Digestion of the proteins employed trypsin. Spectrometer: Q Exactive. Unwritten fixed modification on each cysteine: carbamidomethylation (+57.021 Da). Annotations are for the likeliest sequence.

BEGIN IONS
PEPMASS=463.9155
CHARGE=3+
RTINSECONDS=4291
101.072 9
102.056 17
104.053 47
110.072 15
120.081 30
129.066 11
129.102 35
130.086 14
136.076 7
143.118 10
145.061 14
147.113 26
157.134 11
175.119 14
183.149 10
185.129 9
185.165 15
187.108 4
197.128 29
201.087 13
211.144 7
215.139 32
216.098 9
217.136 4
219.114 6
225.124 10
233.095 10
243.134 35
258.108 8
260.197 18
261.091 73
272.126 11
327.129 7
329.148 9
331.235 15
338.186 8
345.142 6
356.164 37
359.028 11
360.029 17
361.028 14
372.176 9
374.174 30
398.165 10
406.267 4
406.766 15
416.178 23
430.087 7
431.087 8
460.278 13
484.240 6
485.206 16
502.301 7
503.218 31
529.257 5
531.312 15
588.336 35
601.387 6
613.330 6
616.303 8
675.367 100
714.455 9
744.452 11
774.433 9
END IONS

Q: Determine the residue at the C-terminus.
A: K, that is, lysine.

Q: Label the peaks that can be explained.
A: 147.11 y1 +K, 260.20 y2 +L, 331.24 y3 +A, 460.28 y4 +E, 531.31 y5 +A, 588.34 y6 +G, 675.37 y7 +S, 338.19 y7²⁺, 774.43 y8 +V, 243.13 b2 +EL, 374.17 b3 +M, 503.22 b4 +E, 616.30 b5 +I, 129.10 y1-H2O, 130.09 y1-NH3, 225.12 b2-H2O, 356.16 b3-H2O, 485.21 b4-H2O, 102.06 a1, 215.14 a2, 101.07 GA-CO internal, 129.07 GA internal, 145.06 SG internal, 157.13 AL-CO internal, 185.13 AL internal, 187.11 VS internal, 201.09 AE internal, 216.10 SGA internal, 233.10 ME-CO internal, 258.11 GAE internal, 261.09 ME internal, 272.13 AEA internal, 329.15 GAEA internal, 345.14 SGAE internal, 104.05 imm(M)

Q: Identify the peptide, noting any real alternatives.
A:
1. ELMEIVSGAEALK: confident

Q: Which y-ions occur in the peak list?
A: y1, y2, y3, y4, y5, y6, y7 and y8.